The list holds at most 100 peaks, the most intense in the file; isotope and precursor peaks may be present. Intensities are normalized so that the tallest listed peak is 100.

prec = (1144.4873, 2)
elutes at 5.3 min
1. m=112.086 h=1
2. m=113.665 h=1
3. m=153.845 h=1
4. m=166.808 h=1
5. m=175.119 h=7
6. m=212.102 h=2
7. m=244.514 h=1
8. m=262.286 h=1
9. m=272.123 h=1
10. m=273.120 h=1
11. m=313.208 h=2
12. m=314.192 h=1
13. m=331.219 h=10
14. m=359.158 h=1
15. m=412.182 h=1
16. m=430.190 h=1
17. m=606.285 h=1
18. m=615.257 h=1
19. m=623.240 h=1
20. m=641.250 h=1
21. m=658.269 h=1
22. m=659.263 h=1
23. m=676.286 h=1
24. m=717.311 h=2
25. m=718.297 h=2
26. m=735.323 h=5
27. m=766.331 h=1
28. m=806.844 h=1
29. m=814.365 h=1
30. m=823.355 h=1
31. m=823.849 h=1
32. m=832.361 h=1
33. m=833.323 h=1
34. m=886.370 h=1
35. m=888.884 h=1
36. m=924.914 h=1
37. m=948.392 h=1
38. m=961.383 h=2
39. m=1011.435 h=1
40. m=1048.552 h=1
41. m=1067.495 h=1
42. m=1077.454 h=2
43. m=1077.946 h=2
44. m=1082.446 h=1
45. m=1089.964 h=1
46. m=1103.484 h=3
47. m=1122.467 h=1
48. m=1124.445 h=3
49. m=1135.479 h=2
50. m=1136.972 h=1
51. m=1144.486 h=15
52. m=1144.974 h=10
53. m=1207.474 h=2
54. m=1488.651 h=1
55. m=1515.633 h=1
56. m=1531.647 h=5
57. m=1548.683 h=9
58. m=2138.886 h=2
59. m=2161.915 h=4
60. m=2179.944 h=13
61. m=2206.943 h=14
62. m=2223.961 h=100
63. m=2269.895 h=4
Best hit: TTSSANNPNLM[Oxidation]YQDEC[Carbamidomethyl]DRR
How sure: 90%
Competing matches: none in contention
Formula: C89H142N30O37S2
Theoretical neutral mass: 2286.9594 Da
Explained intensity: 27%
Backbone bonds with an ion: 6 of 18
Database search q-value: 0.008
Order taken from the database: T1-N7, N9-D14, C16-D17
Fragment ions: 1144.49 precursor++ | 331.22 y2 | 1548.68 y12-CH4SO | 175.12 y1 | 735.32 y5 | 1124.45 y8-NH3 | 1135.48 precursor-H2O++ | 313.21 y2-H2O | 717.31 y5-H2O | 718.30 y5-NH3 | 961.38 y7-NH3 | 659.26 b7-NH3 | 806.84 y12++ | 833.32 y6-NH3 | 430.19 b5-H2O | 676.29 b7 | 1515.63 y11 | 314.19 y2-NH3 | 606.29 y4 | 272.12 b3-H2O | 359.16 b4-H2O | 112.09 imm(R-NH3)

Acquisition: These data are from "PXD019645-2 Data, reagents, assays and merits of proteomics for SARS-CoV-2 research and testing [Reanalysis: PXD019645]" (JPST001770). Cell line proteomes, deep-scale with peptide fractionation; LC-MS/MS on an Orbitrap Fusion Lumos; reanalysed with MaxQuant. The digestion used trypsin. Recorded on Orbitrap Fusion Lumos.